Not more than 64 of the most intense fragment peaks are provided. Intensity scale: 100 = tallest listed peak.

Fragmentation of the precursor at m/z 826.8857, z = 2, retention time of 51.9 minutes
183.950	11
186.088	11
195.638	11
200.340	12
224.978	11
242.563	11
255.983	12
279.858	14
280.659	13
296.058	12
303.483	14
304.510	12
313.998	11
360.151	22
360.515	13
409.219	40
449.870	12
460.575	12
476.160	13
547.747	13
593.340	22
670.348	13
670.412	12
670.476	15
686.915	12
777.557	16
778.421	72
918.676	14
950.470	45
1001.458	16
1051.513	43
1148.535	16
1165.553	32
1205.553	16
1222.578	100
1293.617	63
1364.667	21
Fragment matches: [(409.22, "y3"), (593.34, "y5"), (778.42, "y7"), (950.47, "y9"), (1051.51, "y10"), (1165.55, "y11"), (1222.58, "y12"), (1293.62, "y13"), (1364.67, "y14"), (360.15, "b4"), (1148.54, "y11-NH3"), (1205.55, "y12-NH3"), (186.09, "internal-NA")]
Leading candidate: SSNAAGNTGDGQAIAYR, almost certain, 99%
Mods: none; Formula: C66H105N23O27; Intensity explained: 62%; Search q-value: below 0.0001; Observed mass: 1651.757 Da

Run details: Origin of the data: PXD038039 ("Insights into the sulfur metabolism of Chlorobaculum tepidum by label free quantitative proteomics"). In terms of species, the sample is from Chlorobaculum tepidum TLS. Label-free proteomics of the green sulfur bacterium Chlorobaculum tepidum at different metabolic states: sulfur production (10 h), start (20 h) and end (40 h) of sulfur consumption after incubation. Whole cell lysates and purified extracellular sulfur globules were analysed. Conditions of this sample: material: whole cell lysate; time: 20 hours post incubation. Enzymatic digestion was performed using trypsin. Ion dissociation was performed by HCD.